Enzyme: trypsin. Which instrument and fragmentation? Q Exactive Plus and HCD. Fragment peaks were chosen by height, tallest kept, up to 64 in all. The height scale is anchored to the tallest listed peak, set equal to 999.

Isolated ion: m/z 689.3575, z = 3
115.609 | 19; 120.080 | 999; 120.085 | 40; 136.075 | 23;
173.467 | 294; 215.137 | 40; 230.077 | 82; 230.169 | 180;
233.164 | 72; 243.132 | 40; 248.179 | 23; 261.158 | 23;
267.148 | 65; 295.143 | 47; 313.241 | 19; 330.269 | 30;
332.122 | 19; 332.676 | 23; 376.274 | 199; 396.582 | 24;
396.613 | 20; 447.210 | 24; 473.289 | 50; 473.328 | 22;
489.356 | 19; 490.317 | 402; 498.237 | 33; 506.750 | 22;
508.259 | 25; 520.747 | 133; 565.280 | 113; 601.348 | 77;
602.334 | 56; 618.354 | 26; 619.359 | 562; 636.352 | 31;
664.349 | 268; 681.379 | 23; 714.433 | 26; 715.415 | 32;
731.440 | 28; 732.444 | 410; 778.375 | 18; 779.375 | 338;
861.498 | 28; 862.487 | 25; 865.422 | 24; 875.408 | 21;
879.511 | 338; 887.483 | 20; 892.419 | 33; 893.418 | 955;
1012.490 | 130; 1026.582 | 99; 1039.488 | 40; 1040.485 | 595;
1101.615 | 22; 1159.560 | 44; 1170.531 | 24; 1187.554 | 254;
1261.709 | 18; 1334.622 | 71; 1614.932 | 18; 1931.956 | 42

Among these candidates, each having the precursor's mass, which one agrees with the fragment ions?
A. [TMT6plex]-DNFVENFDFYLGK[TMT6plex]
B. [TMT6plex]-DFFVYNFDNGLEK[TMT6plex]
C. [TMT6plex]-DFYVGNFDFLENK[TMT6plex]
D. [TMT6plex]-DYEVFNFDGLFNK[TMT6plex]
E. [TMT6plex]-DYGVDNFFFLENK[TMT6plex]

Option E. The b and y ions that match come to 1 for A, 1 for B, 7 for C, 3 for D and 14 for E.

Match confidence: 99%
Peak assignments: 120.080 [Imm-F]; 136.075 [Imm-Y]; 215.137 [internal-LE-CO]; 230.077 [internal-DN]; 230.169 [cleaved tag]; 233.164 [internal-FL-CO]; 243.132 [internal-LE]; 261.158 [internal-FL]; 267.148 [internal-FF-CO]; 295.143 [internal-FF]; 376.274 [y1]; 473.289 [y2-NH3]; 490.317 [y2]; 508.259 [b2]; 565.280 [b3]; 601.348 [y3-H2O]; 602.334 [y3-NH3]; 619.359 [y3]; 636.352 [a4]; 664.349 [b4]; 714.433 [y4-H2O]; 715.415 [y4-NH3]; 732.444 [y4]; 779.375 [b5]; 861.498 [y5-H2O]; 862.487 [y5-NH3]; 865.422 [a6]; 875.408 [b6-H2O]; 879.511 [y5]; 893.418 [b6]; 1012.490 [a7]; 1026.582 [y6]; 1040.485 [b7]; 1159.560 [a8]; 1170.531 [b8-NH3]; 1187.554 [b8]; 1334.622 [b9]